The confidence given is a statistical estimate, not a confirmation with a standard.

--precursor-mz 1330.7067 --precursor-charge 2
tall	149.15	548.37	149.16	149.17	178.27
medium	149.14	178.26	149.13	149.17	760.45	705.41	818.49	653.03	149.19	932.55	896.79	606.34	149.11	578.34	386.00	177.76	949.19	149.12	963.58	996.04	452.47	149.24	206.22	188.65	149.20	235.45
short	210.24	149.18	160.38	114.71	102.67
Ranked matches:
1) (tmtpro)-DSVVLNFNPFMAFNPDPK(tmtpro)	fairly high, 90%
Mods: a TMTpro tag on the N-terminus and a TMTpro tag on K18
Chemical formula: C111[13C]14H188N24[15N]4O33S
Theoretical neutral mass: 2659.3965 Da
Precursor error: +0.9 ppm
Share of listed intensity explained: 21%
Protein match: Carnitine O-palmitoyltransferase 2, mitochondrial (Cpt2, P52825)
Position in protein: 125-142
Neutral mass: 2659.399 Da
Interpreted peaks: 548.37 = y(2); 578.34 = a(3); 606.34 = b(3); 705.41 = b(4); 760.45 = y(4); 818.49 = b(5); 932.55 = b(6)

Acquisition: Biological source: Mus musculus. The sample: material: heart. Peptides were produced with trypsin as the protease. Spectra were recorded on Orbitrap Fusion Lumos using HCD fragmentation.